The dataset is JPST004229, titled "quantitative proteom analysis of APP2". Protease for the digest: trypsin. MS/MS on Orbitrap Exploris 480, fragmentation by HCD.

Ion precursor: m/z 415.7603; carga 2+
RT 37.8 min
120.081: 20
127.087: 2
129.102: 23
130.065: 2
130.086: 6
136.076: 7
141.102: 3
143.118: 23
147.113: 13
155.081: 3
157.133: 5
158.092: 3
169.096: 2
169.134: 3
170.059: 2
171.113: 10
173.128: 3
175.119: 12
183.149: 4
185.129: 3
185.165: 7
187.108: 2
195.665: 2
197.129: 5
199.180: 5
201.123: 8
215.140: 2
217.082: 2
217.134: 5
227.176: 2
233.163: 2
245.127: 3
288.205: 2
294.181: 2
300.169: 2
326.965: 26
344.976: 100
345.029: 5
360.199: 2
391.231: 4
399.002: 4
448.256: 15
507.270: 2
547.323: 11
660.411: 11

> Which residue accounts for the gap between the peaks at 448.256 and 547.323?
The residue mass of valine (V) is 99.068, which matches the gap of 99.067.

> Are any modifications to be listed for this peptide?
No modifications to list.

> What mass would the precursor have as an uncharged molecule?
829.506 Da, calculated as (m/z − 1.00728) × 2.

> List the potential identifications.
AVIVGPFK, probability 0.99

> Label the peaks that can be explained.
y1 (147.113) | y2 (294.181) | y3 (391.231) | y4 (448.256) | y5 (547.323) | y6 (660.411) | b2 (171.113) | y1-18 (129.102) | y1-17 (130.086) | a2 (143.118) | imm(F) (120.081)

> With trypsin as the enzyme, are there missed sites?
Missed cleavages: none.

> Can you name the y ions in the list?
y1, y2, y3, y4, y5 and y6.

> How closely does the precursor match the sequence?
Expected m/z 415.7604; deviation -0.2 ppm.